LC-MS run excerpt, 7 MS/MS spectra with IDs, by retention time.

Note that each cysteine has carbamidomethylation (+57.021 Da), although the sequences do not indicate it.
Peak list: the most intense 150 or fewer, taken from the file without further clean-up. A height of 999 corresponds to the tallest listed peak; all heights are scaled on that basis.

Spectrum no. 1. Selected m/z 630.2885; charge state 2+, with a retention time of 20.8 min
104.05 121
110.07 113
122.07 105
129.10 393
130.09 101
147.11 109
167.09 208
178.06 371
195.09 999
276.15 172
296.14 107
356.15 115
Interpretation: GHTDASAAAAMEK
Posterior probability: 0.90
Not ruled out: none close
Annotation: 147.11 y1, 276.15 y2, 195.09 b2, 296.14 b3, 129.10 y1-H2O, 130.09 y1-NH3, 167.09 a2, 104.05 immonium M, 110.07 immonium H

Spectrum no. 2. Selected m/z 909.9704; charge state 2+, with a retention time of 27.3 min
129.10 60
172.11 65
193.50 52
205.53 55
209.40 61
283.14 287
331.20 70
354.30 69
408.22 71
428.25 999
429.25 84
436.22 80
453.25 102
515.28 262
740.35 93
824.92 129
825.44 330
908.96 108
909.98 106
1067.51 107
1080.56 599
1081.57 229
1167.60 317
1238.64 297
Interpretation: LGPGQQASPASPAAASPPSK
Posterior probability: 0.90
Not ruled out: none close
Annotation: 331.20 y3, 428.25 y4, 515.28 y5, 825.44 y9, 1080.56 y12, 1167.60 y13, 1238.64 y14, 824.92 y18(2+), 453.25 b5, 129.10 y1-H2O, 436.22 b5-NH3, 283.14 internal PGQ, 429.25 y4 13C, 1081.57 y12 13C

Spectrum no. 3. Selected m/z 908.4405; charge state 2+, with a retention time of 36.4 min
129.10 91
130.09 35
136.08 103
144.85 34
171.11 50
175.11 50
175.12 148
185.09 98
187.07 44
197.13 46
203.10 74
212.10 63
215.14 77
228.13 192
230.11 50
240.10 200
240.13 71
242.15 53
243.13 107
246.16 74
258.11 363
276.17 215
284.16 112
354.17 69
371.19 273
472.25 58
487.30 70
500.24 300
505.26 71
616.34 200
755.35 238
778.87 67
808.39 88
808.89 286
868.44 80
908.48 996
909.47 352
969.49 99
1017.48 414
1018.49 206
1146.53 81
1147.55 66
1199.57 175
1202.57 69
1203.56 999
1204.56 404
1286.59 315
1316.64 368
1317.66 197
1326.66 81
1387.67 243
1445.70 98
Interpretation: LEQEIGEGQTDEQLAR
Posterior probability: 0.99
Not ruled out: none close
Annotation: 175.12 y1, 246.16 y2, 487.30 y4, 616.34 y5, 1017.48 y9, 1146.53 y10, 1203.56 y11, 1316.64 y12, 243.13 b2, 371.19 b3, 500.24 b4, 354.17 b3-NH3, 215.14 a2, 171.11 internal IG, 187.07 internal GE, 212.10 internal QT-H2O, 230.11 internal QT, 240.10 internal EQ-H2O, 242.15 internal QL, 258.11 internal EQ, 1018.49 y9 13C, 1204.56 y11 13C

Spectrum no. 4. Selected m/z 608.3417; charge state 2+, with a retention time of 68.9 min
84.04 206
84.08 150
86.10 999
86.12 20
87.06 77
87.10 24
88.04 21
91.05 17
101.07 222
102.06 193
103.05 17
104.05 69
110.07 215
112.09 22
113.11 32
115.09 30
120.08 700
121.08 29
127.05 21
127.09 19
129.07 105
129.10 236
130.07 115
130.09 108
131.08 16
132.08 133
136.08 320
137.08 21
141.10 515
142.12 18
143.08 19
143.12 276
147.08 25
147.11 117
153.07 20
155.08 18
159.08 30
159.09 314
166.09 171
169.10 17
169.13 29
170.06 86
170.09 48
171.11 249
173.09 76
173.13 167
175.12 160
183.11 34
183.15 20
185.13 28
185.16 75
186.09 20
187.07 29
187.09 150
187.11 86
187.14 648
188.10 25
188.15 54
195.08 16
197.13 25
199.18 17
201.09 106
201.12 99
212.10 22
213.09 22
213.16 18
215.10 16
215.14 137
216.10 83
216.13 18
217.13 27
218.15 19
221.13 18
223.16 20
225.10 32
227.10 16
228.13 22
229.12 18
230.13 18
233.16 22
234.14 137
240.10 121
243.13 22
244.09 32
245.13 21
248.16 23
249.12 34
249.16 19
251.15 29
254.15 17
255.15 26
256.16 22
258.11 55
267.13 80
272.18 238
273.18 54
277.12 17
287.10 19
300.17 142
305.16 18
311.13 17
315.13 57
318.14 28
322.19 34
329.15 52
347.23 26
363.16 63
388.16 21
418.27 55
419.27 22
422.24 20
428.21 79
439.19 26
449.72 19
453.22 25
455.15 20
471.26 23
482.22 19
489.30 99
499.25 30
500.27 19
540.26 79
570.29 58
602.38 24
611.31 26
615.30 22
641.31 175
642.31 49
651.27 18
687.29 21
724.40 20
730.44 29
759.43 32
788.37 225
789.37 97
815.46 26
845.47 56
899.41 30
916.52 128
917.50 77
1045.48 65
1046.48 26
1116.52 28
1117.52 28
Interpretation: LWADQIAAISK
Posterior probability: 0.99
Not ruled out: none close
Annotation: 147.11 y1, 234.14 y2, 347.23 y3, 418.27 y4, 489.30 y5, 602.38 y6, 730.44 y7, 845.47 y8, 300.17 b2, 129.10 y1-H2O, 130.09 y1-NH3, 216.13 y2-H2O, 272.18 a2, 256.16 internal IAA, 315.13 internal ADQ, 84.04 immonium Q-NH3, 84.08 immonium K-NH3, 86.10 immonium L/I, 88.04 immonium D, 101.07 immonium Q, 159.09 immonium W, 87.10 immonium L/I 13C, 273.18 a2 13C, 419.27 y4 13C
Looks chimeric with: VAEQFTAM[Oxidation]FR [z=2] - 171.11 b2, 175.12 y1, 322.19 y2, 428.21 b4, 540.26 y4, 641.31 y5, 788.37 y6, 1045.48 y8, 1116.52 y9

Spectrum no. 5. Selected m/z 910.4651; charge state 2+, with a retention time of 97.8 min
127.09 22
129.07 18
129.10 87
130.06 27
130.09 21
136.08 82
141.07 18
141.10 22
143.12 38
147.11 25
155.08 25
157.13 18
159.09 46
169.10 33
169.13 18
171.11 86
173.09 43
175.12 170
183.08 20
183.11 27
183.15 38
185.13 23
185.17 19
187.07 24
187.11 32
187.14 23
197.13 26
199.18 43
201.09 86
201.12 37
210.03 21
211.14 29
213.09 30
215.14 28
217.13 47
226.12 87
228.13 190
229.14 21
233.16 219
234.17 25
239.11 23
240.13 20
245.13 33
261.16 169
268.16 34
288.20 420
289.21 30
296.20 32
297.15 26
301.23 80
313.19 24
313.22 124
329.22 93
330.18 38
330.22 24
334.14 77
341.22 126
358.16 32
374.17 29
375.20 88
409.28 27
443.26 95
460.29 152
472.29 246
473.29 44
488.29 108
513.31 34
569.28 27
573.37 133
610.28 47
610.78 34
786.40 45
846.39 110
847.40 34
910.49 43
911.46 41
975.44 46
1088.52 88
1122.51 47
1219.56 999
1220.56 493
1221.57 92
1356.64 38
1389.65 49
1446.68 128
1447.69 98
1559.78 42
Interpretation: LFLGGLPFEANEEDIR
Posterior probability: 0.99
Not ruled out: none close
Annotation: 175.12 y1, 288.20 y2, 846.39 y7, 975.44 y8, 1122.51 y9, 1219.56 y10, 610.28 y10(2+), 1446.68 y13, 1559.78 y14, 261.16 b2, 488.29 b5, 233.16 a2, 460.29 a5, 143.12 internal LG-CO, 171.11 internal LG, 173.09 internal EA-CO, 183.08 internal EA-H2O, 183.15 internal LP-CO, 201.09 internal EA, 211.14 internal LP, 217.13 internal PF-CO, 228.13 internal LGG, 245.13 internal PF, 268.16 internal GLP, 341.22 internal LGGL, 358.16 internal EDI, 374.17 internal PFE, 375.20 internal FLGG, 229.14 internal LGG 13C, 234.17 a2 13C, 289.21 y2 13C, 610.78 y10(2+) 13C, 847.40 y7 13C, 1220.56 y10 13C, 1221.57 y10 13C2, 1447.69 y13 13C

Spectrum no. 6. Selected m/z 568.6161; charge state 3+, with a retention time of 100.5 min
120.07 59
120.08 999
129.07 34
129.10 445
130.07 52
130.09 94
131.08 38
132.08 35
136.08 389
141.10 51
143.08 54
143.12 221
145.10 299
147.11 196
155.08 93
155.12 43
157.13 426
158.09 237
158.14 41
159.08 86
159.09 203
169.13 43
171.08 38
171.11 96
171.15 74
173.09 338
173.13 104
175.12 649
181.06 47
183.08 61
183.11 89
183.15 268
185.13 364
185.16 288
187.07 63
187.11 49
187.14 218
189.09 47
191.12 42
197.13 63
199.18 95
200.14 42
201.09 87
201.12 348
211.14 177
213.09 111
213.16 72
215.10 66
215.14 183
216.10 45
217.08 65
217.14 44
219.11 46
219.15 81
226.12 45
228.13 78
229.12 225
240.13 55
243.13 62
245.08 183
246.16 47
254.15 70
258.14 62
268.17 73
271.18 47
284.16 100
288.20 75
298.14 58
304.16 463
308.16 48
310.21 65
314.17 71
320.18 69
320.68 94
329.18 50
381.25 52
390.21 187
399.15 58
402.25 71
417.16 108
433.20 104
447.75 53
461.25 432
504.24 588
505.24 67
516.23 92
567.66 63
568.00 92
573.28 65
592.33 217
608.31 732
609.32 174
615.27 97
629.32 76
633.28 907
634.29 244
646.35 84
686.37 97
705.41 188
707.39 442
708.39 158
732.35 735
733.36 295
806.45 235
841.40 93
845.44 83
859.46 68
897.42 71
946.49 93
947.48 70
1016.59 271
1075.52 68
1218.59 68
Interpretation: TAEDVLETLVEAEER
Posterior probability: 0.99
Not ruled out: none close
Annotation: 175.12 y1, 304.16 y2, 433.20 y3, 504.24 y4, 633.28 y5, 732.35 y6, 845.44 y7, 946.49 y8, 1075.52 y9, 173.09 b2, 417.16 b4, 516.23 b5, 629.32 b6, 158.09 y1-NH3, 615.27 y5-H2O, 155.08 b2-H2O, 399.15 b4-H2O, 841.40 b8-H2O, 145.10 a2, 505.24 y4 13C, 634.29 y5 13C, 733.36 y6 13C

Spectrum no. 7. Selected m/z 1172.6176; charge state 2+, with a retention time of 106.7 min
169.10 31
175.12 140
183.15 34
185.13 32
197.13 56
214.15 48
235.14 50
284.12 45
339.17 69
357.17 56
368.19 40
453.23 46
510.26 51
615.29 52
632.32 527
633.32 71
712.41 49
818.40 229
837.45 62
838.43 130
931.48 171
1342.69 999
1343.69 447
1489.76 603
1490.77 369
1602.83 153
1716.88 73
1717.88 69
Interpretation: QIDLGTNIFPNTVLWPASAMR
Posterior probability: 0.90
Not ruled out: none close
Annotation: 175.12 y1, 632.32 y6, 818.40 y7, 931.48 y8, 1342.69 y12, 1489.76 y13, 1602.83 y14, 1716.88 y15, 357.17 b3, 615.29 y6-NH3, 339.17 b3-H2O, 453.23 b4-NH3, 837.45 b8-H2O, 838.43 b8-NH3, 214.15 a2, 169.10 internal PA, 633.32 y6 13C, 1343.69 y12 13C, 1490.77 y13 13C, 1717.88 y15 13C

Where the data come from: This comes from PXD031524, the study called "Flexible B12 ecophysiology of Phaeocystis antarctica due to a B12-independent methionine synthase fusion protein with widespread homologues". This one is from Phaeocystis antarctica. Enzyme: trypsin. Measured on Q Exactive.